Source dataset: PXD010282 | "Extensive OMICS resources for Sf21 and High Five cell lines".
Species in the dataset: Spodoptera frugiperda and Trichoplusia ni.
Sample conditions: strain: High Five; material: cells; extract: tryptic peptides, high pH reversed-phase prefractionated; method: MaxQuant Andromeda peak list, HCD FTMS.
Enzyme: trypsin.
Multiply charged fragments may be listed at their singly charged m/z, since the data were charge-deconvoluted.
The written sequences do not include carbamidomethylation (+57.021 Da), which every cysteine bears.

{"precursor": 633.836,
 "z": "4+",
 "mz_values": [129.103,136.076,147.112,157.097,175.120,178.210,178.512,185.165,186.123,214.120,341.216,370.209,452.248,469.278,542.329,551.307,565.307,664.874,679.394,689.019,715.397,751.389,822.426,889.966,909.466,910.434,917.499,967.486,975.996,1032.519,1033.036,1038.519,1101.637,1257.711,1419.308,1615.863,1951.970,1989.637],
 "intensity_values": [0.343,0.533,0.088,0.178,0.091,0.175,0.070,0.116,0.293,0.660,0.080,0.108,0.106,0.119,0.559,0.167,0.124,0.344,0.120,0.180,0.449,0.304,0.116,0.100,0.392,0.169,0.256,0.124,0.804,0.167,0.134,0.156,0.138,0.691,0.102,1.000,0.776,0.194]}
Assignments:
1615.863: b17
975.996: y19^2
1257.711: y12
214.120: int VN
542.329: y5
136.076: Imm-Y
715.397: y14^2
909.466: y18-18^2
664.874: y13^2
129.103: a2
186.123: int VN-28
917.499: y8
157.097: b2
551.307: y10^2
1032.519: y20^2
1101.637: y10
967.486: y19-17^2
679.394: y6
469.278: b5
370.209: b4
452.248: b5-17
889.966: y17^2
147.112: y1
Candidates, best first:
1) GVVNVIN[+0.9840]GYGETAGVALTHHPQVAK | highly likely, 95%
PTMs: deamidation on N7 | Share of listed intensity explained: 74% | Bonds covered: 13 of 24 | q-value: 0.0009 | Protein: Retinal dehydrogenase 1-like (LOC113500923, A0A7E5WAI0)